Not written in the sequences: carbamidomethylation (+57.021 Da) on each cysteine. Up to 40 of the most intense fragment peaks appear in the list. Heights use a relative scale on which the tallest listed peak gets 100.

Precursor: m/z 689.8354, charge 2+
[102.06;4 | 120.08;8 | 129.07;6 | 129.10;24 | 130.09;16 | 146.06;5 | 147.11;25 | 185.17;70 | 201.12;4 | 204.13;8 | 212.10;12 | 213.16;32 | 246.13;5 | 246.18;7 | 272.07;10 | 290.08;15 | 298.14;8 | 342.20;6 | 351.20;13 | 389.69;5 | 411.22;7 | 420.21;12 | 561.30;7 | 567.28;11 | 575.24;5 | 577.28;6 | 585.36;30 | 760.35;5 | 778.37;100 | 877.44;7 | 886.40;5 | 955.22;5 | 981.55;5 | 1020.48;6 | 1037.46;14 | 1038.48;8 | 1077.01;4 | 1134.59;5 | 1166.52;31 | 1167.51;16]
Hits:
1. LVECVPNFSEGK: very high
Modifications: only the fixed ones; Chemical formula: C60H95N15O20S; Calculated mass: 1377.6599 Da; Precursor error: -2.6 ppm; Explained intensity: 73%; Backbone bonds with an ion: 8 of 11; Order not fixed by the main ion series: L1-V2, P6-N7, S9-E10
Explained peaks:
[102.06;4 (Imm-E) | 120.08;8 (Imm-F) | 129.07;6 (unassigned) | 129.10;24 (y1-H2O) | 130.09;16 (y1-NH3) | 146.06;5 (unassigned) | 147.11;25 (y1) | 185.17;70 (a2) | 201.12;4 (unassigned) | 204.13;8 (y2) | 212.10;12 (internal-PN) | 213.16;32 (b2) | 246.13;5 (unassigned) | 246.18;7 (unassigned) | 272.07;10 (internal-EC-H2O) | 290.08;15 (internal-EC) | 298.14;8 (unassigned) | 342.20;6 (b3) | 351.20;13 (unassigned) | 389.69;5 (y7^2+) | 411.22;7 (unassigned) | 420.21;12 (y4) | 561.30;7 (unassigned) | 567.28;11 (y5) | 575.24;5 (y10-NH3^2+) | 577.28;6 (unassigned) | 585.36;30 (unassigned) | 760.35;5 (unassigned) | 778.37;100 (y7) | 877.44;7 (y8) | 886.40;5 (unassigned) | 955.22;5 (unassigned) | 981.55;5 (unassigned) | 1020.48;6 (unassigned) | 1037.46;14 (y9) | 1038.48;8 (unassigned) | 1077.01;4 (unassigned) | 1134.59;5 (unassigned) | 1166.52;31 (y10) | 1167.51;16 (unassigned)]

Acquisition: Organism: Homo sapiens. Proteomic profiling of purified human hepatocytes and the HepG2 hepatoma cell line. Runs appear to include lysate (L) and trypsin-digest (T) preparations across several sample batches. Sample conditions: method: Q Exactive, LC-MS/MS. Fragmentation was carried out by HCD.